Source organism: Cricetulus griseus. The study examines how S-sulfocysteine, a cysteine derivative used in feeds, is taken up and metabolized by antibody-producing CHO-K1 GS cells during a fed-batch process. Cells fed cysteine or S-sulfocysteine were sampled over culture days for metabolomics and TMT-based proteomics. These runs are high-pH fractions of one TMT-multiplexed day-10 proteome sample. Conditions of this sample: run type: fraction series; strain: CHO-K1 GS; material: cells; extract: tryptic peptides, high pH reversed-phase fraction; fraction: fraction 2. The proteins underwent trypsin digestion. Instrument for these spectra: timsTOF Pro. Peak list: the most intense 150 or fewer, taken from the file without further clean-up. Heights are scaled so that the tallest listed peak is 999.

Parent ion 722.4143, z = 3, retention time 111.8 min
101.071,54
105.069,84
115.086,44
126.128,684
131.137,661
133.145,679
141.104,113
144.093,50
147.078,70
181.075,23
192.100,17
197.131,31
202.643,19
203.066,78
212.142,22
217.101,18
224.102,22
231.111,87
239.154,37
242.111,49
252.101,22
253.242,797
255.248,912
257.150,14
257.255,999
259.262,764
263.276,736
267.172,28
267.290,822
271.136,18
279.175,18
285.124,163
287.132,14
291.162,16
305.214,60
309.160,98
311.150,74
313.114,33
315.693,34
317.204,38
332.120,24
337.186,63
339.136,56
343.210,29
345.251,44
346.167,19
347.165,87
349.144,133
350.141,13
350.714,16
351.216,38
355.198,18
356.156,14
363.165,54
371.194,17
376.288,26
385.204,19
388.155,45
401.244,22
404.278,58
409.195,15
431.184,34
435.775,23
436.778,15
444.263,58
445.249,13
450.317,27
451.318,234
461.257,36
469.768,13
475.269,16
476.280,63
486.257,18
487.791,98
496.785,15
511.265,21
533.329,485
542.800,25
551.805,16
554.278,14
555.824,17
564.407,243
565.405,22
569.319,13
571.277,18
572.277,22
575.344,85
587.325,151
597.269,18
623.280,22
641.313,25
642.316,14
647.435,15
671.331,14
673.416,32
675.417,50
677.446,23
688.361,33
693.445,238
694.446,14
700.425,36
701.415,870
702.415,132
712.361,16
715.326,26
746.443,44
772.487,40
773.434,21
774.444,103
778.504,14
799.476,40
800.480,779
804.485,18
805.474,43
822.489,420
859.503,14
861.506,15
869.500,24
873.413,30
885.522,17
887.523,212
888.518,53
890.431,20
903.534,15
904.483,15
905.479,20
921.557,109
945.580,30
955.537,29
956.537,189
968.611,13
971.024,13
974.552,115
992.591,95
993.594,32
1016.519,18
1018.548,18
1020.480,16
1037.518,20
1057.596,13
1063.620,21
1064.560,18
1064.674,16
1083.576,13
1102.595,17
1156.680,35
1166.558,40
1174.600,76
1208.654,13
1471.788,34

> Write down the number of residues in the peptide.
15 residues long.

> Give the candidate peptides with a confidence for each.
(tmtpro)-VEPAVSSQAAVEELK(tmtpro) [confident]

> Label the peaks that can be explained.
451.318 -> y1 | 564.407 -> y2 | 693.445 -> y3 | 822.489 -> y4 | 921.557 -> y5 | 992.591 -> y6 | 1063.620 -> y7 | 404.278 -> b1 | 533.329 -> b2 | 701.415 -> b4 | 800.480 -> b5 | 887.523 -> b6 | 974.552 -> b7 | 1102.595 -> b8 | 804.485 -> y4-H2O | 805.474 -> y4-NH3 | 903.534 -> y5-H2O | 487.791 -> y6-H2O++ | 869.500 -> b6-H2O | 956.537 -> b7-H2O | 376.288 -> a1 | 673.416 -> a4 | 772.487 -> a5 | 355.198 -> internal PAVS | 371.194 -> internal AAVE | 101.071 -> immonium Q | 305.214 -> tag ion | 126.128 -> reporter ion | 131.137 -> reporter ion | 133.145 -> reporter ion | 565.405 -> y2 M+1 | 694.446 -> y3 M+1 | 702.415 -> b4 M+1 | 993.594 -> y6 M+1

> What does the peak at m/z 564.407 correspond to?
The ion y2 accounts for m/z 564.407: the last 2 residues (LK), charge 1+.

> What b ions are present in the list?
b1, b2, b4, b5, b6, b7 and b8.

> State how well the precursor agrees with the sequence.
The theoretical m/z is 722.4152, which gives an error of -1.2 ppm.